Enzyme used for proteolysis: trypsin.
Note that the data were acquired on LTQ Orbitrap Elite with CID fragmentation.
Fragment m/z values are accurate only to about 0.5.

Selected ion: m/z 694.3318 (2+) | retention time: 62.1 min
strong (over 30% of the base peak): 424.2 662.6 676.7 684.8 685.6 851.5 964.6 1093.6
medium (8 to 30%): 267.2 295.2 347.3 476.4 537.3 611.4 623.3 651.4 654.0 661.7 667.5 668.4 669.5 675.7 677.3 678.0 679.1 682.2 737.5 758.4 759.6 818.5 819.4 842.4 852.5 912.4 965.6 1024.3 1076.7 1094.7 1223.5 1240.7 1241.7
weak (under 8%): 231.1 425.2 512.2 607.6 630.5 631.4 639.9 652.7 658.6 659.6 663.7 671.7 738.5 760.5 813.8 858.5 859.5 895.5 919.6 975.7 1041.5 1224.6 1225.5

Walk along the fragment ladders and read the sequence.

Precursor neutral mass is 1386.649 Da (m/z 694.3318, charge state 2+).

Take water plus a proton (19.018) as the start and read the y series from the C-terminus:
y 347.3: +328.3 = residues left unassigned
y 476.4: +129.1 = E
y 737.5: +261.1 = maybe F + N, or M(+15.99) + N; order not shown
y 851.5: +114.0 = N
y 964.6: +113.1 = L/I
y 1093.6: +129.0 = E
y 1240.7: +147.1 = F
Last y -> MH+ (whole peptide): 147.0 = maybe F, or M(+15.99)

The b series goes from the N-terminus, and its starting value is a proton (1.007):
b2 295.2: +294.2 = maybe F + F, or F + M(+15.99), or M + Y, or M(+15.99) + M(+15.99); order not shown
b3 424.2: +129.0 = E
b4 537.3: +113.1 = L/I
b5 651.4: +114.1 = N
b7 912.4: +261.0 = maybe F + N, or M(+15.99) + N; order not shown
b8 1041.5: +129.1 = E
b10 1241.7: +200.2 = maybe A + E, or C + P, or L/I + S, or T + V; order not shown
Subtract the last b ion from the whole peptide (MH+, less water): 127.9 = K/Q

The steps fix [gap 147.0]FELN[gap 261.0]E[gap 200.2](K/Q), where a mass stands for residues that they leave open. L stands for leucine or isoleucine, which have the same mass.

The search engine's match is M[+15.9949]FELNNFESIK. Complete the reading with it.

147.0 Da is M[+15.9949], whose residues add up to 147.035.
261.0 Da is NF, whose residues add up to 261.111.
200.2 Da is SI, whose residues add up to 200.116.
Its calculated mass is 1386.649 Da, and the precursor gives 1386.649.

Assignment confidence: 0.99
Peak annotations: 347.3 (y3), 476.4 (y4), 737.5 (y6), 851.5 (y7), 964.6 (y8), 1093.6 (y9), 1240.7 (y10), 295.2 (b2), 424.2 (b3), 537.3 (b4), 651.4 (b5), 912.4 (b7), 1041.5 (b8), 1241.7 (b10), 1076.7 (y9-NH3), 895.5 (b7-NH3), 1223.5 (b10-H2O), 267.2 (a2), 623.3 (y5 or a5), 425.2 (b3 M+1), 738.5 (y6 M+1), 852.5 (y7 M+1), 965.6 (y8 M+1), 1094.7 (y9 M+1)